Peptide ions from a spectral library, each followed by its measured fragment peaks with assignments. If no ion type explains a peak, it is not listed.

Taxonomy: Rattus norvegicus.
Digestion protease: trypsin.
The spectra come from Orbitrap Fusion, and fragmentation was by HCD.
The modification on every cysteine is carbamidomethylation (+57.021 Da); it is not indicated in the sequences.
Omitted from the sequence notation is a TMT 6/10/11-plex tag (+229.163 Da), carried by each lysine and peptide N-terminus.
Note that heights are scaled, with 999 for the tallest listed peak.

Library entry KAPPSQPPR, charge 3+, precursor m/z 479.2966
158.092 (36) [y1-NH3] 175.119 (230) [y1] 195.112 (31) [internal PP] 230.170 (626) [tag ion] 255.145 (359) [y2-NH3]
272.171 (67) [y2] 282.145 (45) [internal PPS] 294.217 (645) [b1++] 295.140 (42) [internal PSQ-H2O] 313.150 (31) [internal PSQ]
329.736 (999) [b2++] 341.187 (83) [y6++] 351.214 (29) [y3-H2O] 352.198 (686) [y3-NH3] 369.225 (409) [y3]
378.263 (259) [b3++] 389.714 (157) [y7++] 410.203 (176) [internal PPSQ] 461.300 (339) [b5-H2O++] 470.305 (565) [b5++]
473.294 (39) [p-H2O+++] 497.283 (101) [y4] 525.329 (141) [b6-H2O++] 534.335 (596) [b6++] 559.433 (91) [a1]
584.315 (179) [y5] 587.428 (246) [b1] 630.471 (86) [a2] 658.466 (168) [b2] 681.368 (639) [y6]
760.409 (47) [y7-H2O] 761.394 (98) [y7-NH3] 778.420 (852) [y7] 849.458 (410) [y8] 911.610 (37) [a5]
939.603 (54) [b5]
Match confidence: almost certain